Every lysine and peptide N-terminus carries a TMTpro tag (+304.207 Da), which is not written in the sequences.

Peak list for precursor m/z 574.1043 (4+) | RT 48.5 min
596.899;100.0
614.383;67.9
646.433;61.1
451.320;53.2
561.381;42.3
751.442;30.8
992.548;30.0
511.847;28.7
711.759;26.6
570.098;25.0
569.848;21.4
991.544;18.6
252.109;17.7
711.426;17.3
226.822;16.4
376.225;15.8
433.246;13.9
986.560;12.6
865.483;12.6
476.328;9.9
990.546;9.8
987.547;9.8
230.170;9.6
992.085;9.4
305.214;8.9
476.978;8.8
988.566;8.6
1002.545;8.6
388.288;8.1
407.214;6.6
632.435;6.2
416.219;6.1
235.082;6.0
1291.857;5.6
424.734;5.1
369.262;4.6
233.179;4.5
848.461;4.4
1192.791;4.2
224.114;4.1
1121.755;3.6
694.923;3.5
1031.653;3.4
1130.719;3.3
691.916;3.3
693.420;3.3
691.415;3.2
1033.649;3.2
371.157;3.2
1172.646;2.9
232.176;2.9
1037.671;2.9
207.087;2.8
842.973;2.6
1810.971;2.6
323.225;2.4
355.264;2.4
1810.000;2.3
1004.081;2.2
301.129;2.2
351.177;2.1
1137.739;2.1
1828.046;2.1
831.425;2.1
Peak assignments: 224.114: int(HN-CO), 252.109: int(HN), 301.129: int(HY), 305.214: tag ion, 351.177: int(VHN), 369.262: b1++, 376.225: y3++, 424.734: y4-NH3++, 433.246: y4++, 451.320: y1, 476.328: b3++, 476.978: b8+++, 511.847: b4++, 561.381: b5++, 569.848: parent-NH3++++, 570.098: parent-NH3++++ 13C, 596.899: b6++, 614.383: y2, 646.433: b7++, 751.442: y3, 848.461: y4-NH3, 865.483: y4, 1002.545: y5, 1121.755: b5, 1172.646: y7, 1192.791: b6, 1291.857: b7
Top hit: KTLAVAVHNHYK
Confidence: confident
Runners-up: none
Chemical formula: C87[13C]21H176N22[15N]6O25
Error: -0.3 ppm
Explained intensity: 68%
Backbone bonds with an ion: 10 of 11
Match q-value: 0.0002
Protein match: ATP-dependent Clp protease ATP-binding subunit ClpX (clpX, Q6MH12)
Organism: Bdellovibrio bacteriovorus
Precursor neutral mass: 2292.388 Da

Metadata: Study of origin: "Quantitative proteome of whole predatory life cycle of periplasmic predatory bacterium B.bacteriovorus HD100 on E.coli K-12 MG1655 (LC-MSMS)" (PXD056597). organism=Bdellovibrio bacteriovorus HD100. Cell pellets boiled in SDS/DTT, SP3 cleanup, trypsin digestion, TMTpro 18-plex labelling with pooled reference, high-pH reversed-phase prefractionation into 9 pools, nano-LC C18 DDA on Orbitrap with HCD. Recorded for this sample: strain: HD100 and K-12 MG1655; material: cell pellet; genotype: wild type; medium: Ca/HEPES buffer. Peptides were produced with trypsin as the protease. Run on Orbitrap Fusion Lumos.